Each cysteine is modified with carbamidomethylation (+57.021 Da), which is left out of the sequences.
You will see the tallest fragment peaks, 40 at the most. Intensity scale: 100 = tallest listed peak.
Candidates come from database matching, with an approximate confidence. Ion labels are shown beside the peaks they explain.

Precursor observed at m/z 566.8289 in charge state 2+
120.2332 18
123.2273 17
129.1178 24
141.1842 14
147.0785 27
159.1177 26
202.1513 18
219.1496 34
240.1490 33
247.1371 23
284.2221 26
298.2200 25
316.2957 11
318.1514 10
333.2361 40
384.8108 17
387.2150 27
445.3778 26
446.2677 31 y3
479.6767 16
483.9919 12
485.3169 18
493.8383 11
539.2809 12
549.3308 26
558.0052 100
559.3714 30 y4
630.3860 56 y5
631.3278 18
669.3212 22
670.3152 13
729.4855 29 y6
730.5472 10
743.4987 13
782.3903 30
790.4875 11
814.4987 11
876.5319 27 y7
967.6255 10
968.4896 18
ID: QQFVALLWK (near certain, 99%)
Precursor error: -0.7 ppm | Backbone bonds with an ion: 5 of 8 | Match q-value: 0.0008 | Stretches of unproven order: L7-K9

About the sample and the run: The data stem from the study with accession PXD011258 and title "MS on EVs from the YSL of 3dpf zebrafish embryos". Species sampled: Danio rerio. Sample details: material: extracellular vesicles. Proteins were subjected to digestion with trypsin. Acquisition: HCD on LTQ Orbitrap.